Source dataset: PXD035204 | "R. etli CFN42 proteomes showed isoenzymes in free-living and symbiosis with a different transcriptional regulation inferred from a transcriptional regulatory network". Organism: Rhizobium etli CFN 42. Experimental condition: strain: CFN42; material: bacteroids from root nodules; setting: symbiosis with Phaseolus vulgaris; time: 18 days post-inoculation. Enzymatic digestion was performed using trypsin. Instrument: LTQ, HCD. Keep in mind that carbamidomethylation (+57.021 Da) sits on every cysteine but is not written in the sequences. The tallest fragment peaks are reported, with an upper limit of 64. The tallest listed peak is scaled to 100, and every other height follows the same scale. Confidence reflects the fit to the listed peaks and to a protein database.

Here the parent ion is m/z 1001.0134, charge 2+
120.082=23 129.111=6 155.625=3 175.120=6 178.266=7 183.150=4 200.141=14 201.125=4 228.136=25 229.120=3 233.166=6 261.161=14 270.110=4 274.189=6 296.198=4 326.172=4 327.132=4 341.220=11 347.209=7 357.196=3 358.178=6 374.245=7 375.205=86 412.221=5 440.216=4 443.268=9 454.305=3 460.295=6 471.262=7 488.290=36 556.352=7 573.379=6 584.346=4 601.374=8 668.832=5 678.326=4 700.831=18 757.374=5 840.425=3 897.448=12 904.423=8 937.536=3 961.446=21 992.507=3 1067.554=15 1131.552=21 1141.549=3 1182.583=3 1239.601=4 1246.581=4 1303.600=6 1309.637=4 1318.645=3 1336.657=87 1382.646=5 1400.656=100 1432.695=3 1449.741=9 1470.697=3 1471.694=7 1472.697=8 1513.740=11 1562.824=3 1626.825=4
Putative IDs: {"NLFLLPGDGIGPEAM(ox)GEVR": "99%"}
Theoretical neutral mass: 2000.0037 Da
Precursor error: +4.3 ppm
Explained intensity: 87%
Source protein: 3-isopropylmalate dehydrogenase (leuB, Q2K2V0)
Residues: 5-23
Measured neutral mass: 2000.012 Da
Residues whose order the peaks leave open: N1-L2, G9-I10, P12-E13, A14-E17
Fragment ions:
120.08,F immonium
175.12,y1
200.14,a2
201.13,internal EV-CO
228.14,b2
229.12,internal EV
233.17,internal LF-CO
261.16,internal LF
270.11,internal PGD
274.19,y2
327.13,internal PGDG
347.21,a3
357.20,b3-H2O
358.18,b3-NH3
374.25,internal LFL
375.21,b3
440.22,internal PGDGI
460.30,a4
471.26,b4-NH3
488.29,b4
573.38,a5
584.35,b5-NH3
601.37,b5
668.83,y14-CH4SO^2
678.33,y6
700.83,y14^2
757.37,y15^2
840.43,y8-CH4SO
897.45,y9-CH4SO
904.42,y8
961.45,y9
992.51,p-NH3^2
1067.55,y11-CH4SO
1131.55,y11
1182.58,y12-CH4SO
1239.60,y13-CH4SO
1246.58,y12
1303.60,y13
1336.66,y14-CH4SO
1382.65,y14-H2O
1400.66,y14
1449.74,y15-CH4SO
1513.74,y15
1562.82,y16-CH4SO
1626.83,y16